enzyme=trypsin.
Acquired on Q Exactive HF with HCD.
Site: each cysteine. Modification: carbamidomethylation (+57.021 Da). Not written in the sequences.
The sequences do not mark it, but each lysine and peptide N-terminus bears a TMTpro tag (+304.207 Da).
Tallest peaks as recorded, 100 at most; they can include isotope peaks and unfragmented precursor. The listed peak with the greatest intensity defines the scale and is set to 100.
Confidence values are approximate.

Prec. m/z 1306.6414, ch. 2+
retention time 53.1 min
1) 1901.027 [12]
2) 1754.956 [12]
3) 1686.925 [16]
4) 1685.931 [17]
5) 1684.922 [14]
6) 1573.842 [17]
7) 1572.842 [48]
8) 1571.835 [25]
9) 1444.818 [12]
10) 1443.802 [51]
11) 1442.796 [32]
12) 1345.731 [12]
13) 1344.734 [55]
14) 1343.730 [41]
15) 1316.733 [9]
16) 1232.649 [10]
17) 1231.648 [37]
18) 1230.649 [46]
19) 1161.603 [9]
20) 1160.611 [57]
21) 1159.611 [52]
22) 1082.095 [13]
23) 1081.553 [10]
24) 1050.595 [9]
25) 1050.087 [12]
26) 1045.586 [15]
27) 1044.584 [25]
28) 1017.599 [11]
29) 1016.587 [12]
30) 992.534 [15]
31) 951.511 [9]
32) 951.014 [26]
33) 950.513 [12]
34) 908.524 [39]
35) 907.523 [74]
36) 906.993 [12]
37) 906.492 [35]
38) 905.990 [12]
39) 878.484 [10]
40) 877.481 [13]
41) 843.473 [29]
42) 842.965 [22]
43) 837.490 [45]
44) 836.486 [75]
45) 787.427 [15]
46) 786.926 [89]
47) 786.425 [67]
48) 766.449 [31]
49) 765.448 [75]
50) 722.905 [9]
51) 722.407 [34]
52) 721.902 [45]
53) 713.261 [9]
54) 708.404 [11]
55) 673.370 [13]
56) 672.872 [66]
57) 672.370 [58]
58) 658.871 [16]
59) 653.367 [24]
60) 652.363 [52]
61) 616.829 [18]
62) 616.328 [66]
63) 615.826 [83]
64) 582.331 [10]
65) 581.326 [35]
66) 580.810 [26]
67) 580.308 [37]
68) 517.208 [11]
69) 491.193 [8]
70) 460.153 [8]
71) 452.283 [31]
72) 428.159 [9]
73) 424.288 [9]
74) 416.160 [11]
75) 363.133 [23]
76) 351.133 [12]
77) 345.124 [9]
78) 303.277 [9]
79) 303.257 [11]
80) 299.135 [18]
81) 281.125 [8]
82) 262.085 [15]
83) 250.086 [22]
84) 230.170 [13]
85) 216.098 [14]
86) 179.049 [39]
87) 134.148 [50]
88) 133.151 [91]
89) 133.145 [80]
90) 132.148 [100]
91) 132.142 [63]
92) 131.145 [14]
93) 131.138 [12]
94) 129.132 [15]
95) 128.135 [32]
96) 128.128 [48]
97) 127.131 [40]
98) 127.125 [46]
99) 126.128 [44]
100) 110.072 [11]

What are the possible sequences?
FEALAAHDALVELSGAM[+15.9949]NTTAC (99%)

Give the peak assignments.
110.072 imm(H), 126.128 reporter ion, 127.125 reporter ion, 127.131 reporter ion, 128.128 reporter ion, 128.135 reporter ion, 129.132 reporter ion, 131.138 reporter ion, 131.145 reporter ion, 132.142 reporter ion, 132.148 reporter ion, 133.145 reporter ion, 133.151 reporter ion, 134.148 reporter ion, 179.049 y1, 216.098 int. NT, 250.086 y2, 262.085 int. M[+15.9949]N, 345.124 int. M[+15.9949]NT-H2O, 351.133 y3, 363.133 int. M[+15.9949]NT, 424.288 a1, 452.283 b1, 581.326 b2, 582.331 b2 isotope, 652.363 b3, 653.367 b3 isotope, 713.261 y6, 721.902 b11++, 722.407 b11++ isotope, 722.905 b11++ 2nd isotope, 765.448 b4, 766.449 b4 isotope, 786.425 b12++, 786.926 b12++ isotope, 787.427 b12++ 2nd isotope, 836.486 b5, 837.490 b5 isotope, 842.965 b13++, 843.473 b13++ isotope, 877.481 b14-H2O++, 905.990 b15-H2O++, 907.523 b6, 908.524 b6 isotope, 950.513 b16++, 951.014 b16++ isotope, 951.511 b16++ 2nd isotope, 1016.587 a7, 1044.584 b7, 1045.586 b7 isotope, 1159.611 b8, 1160.611 b8 isotope, 1230.649 b9, 1231.648 b9 isotope, 1232.649 b9 2nd isotope, 1343.730 b10, 1344.734 b10 isotope, 1345.731 b10 2nd isotope, 1442.796 b11, 1443.802 b11 isotope, 1571.835 b12, 1684.922 b13, 1685.931 b13 isotope, 1686.925 b13 2nd isotope